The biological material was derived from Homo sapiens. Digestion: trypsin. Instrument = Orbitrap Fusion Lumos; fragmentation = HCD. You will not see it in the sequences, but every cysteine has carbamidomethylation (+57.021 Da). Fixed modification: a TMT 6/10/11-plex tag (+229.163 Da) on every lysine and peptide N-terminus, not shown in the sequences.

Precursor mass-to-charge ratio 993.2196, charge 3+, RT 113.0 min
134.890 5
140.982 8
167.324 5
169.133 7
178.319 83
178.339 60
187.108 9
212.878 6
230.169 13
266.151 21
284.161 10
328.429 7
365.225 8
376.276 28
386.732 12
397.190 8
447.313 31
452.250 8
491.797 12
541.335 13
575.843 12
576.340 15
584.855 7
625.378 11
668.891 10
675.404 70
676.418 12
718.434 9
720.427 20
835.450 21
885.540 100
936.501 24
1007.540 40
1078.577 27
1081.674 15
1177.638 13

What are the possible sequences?
AQFVPLPVSVSVEFAVAATDCIAK (0.99)

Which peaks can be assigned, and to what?
376.276 -> y1; 447.313 -> y2; 720.427 -> y4; 835.450 -> y5; 936.501 -> y6; 1007.540 -> y7; 1078.577 -> y8; 1177.638 -> y9; 576.340 -> b3; 675.404 -> b4; 885.540 -> b6; 187.108 -> VS internal; 266.151 -> PVS-H2O internal; 284.161 -> PVS internal; 230.169 -> whole tag

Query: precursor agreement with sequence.
By calculation the m/z is 993.2206, which means an error of -1.0 ppm.

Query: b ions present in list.
b3, b4 and b6.

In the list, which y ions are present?
y1, y2, y4, y5, y6, y7, y8 and y9.

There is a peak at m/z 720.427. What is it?
m/z 720.427 is labelled y4, which refers to the last 4 residues (CIAK), charge 1+.